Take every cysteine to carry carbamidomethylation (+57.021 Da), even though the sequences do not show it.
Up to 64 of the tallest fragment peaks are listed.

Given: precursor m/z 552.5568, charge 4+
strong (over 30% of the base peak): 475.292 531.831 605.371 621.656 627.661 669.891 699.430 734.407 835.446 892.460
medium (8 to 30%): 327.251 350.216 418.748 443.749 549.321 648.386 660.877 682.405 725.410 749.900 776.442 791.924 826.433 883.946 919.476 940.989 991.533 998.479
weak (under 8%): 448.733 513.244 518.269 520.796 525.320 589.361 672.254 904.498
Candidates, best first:
1) VKVPNSDEEFLLHPATVRR, firm
Modifications: none; Share of listed intensity explained: 78%; Cleavages seen: 11 of 18; Organism: Arabidopsis thaliana; Measured neutral mass: 2206.198 Da; Order not fixed by the main ion series: V1-V3, P14-R19
What each peak is:
m/z 699.430: y6
m/z 350.216: y6 2+
m/z 418.748: y7 2+
m/z 475.292: y8 2+
m/z 531.831: y9 2+
m/z 605.371: y10 2+
m/z 669.891: y11 2+
m/z 734.407: y12 2+
m/z 791.924: y13 2+
m/z 835.446: y14 2+
m/z 892.460: y15 2+
m/z 940.989: y16 2+
m/z 627.661: y16 3+
m/z 998.479: b9
m/z 682.405: y6-NH3
m/z 660.877: y11-H2O 2+
m/z 725.410: y12-H2O 2+
m/z 826.433: y14-H2O 2+
m/z 883.946: y15-NH3 2+
m/z 525.320: internal-PATVR
m/z 672.254: internal-PNSDEE

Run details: The sample derives from Arabidopsis thaliana. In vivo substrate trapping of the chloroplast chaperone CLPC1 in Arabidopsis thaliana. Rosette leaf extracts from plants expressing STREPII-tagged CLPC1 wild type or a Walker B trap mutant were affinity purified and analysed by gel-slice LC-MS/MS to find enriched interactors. Experimental condition: material: rosette leaf, StrepTactin affinity eluate. The protease here was trypsin. The data come from Q Exactive.